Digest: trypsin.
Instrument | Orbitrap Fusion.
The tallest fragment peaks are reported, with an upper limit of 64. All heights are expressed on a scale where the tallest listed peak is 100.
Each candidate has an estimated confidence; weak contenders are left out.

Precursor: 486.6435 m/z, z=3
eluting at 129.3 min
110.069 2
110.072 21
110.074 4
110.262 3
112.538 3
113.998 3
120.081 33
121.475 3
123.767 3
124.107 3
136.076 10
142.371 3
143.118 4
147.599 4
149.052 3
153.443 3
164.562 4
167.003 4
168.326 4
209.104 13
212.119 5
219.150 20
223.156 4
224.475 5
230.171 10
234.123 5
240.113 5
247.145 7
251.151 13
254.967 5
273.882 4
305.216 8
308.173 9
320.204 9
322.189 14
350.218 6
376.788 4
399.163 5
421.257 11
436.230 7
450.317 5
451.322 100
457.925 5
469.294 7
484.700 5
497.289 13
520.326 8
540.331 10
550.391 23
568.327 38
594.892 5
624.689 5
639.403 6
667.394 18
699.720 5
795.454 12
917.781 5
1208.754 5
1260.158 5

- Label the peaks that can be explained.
  y1 +K[TMTpro] 451.32
y2 +V 550.39
b2 +FV 247.15
b4 +LH 497.29
b5 +A 568.33
b6 +V 667.39
b7 +Q 795.45
a2 219.15
a4 469.29
a5 540.33
a6 639.40
HA internal 209.10
LH-CO internal 223.16
LH internal 251.15
HAV internal 308.17
LHA internal 322.19
VLH internal 350.22
VLHA internal 421.26
HAVQ internal 436.23
Imm-H 110.07
Imm-F 120.08
tag ion 305.22

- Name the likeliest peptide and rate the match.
  1. FVLHAVQLVK[TMTpro] [very strong, 99%]

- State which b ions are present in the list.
  b2, b4, b5, b6 and b7.

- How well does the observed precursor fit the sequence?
  Computed m/z 486.6436, giving -0.3 ppm error.

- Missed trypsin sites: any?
  The peptide contains none.